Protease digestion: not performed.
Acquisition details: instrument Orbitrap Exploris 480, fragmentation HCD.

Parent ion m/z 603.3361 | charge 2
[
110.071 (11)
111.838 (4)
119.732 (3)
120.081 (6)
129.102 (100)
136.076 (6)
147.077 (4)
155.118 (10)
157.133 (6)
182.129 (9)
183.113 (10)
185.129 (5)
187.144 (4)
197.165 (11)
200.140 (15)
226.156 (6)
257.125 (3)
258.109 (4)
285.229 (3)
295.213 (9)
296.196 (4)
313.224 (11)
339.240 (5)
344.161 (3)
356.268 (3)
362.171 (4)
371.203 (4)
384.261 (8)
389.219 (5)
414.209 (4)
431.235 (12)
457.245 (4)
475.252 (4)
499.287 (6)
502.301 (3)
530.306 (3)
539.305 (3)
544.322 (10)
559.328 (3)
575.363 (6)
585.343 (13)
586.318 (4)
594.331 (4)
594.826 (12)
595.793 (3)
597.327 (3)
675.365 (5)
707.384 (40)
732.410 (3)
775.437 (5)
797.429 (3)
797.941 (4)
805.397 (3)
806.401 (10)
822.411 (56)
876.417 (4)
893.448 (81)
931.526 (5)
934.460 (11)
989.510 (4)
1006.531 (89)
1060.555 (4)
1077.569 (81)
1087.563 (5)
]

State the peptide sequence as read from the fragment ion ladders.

For the precursor at m/z 603.3361 in charge state 2+, the neutral mass is 1204.658 Da.

From the C-terminus, the y series, with water plus one proton (19.018) as its origin:
y1 147.077: +128.059 = Q
y3 431.235: +284.158 = maybe Q + R; order not shown
y4 544.322: +113.087 = L/I
y5 707.384: +163.062 = Y
y6 822.411: +115.027 = D
y7 893.448: +71.037 = A
y8 1006.531: +113.083 = L/I
y9 1077.569: +71.038 = A
From the last y ion up to MH+: 128.10 = K

Start at 1.007 (a proton) and follow the b series from the N-terminus:
b2 200.140: +199.133 = maybe A + K; order not shown
b3 313.224: +113.084 = L/I
b4 384.261: +71.037 = A
b5 499.287: +115.026 = D
b7 775.437: +276.150 = maybe L/I + Y; order not shown
From the final b ion to the whole peptide (MH+ minus water): 412.22 = an unread stretch

Combined: KALADYL(284.158 Da)Q. These steps give only the mass of each gap. Mass does not tell L from I, so L stands for either.

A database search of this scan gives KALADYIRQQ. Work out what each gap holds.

284.158 = RQ (calculated 284.160)
Its calculated mass is 1204.656 Da, and the precursor gives 1204.658.

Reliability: 0.99
Interpreted peaks: Imm-Y at 136.076, y1 at 147.077, int(AL-CO) at 157.133, b2-H2O at 182.129, b2-NH3 at 183.113, int(AL) at 185.129, b2 at 200.140, y2-H2O at 257.125, y2-NH3 at 258.109, a3 at 285.229, b3-H2O at 295.213, b3-NH3 at 296.196, b3 at 313.224, a4 at 356.268, b4 at 384.261, y3-NH3 at 414.209, y3 at 431.235, b5 at 499.287, b9^2 at 530.306, y4 at 544.322, precursor-H2O^2 at 594.331, precursor-NH3^2 at 594.826, y5 at 707.384, b7 at 775.437, y6 at 822.411, y7-NH3 at 876.417, y7 at 893.448, y8-NH3 at 989.510, y8 at 1006.531, y9 at 1077.569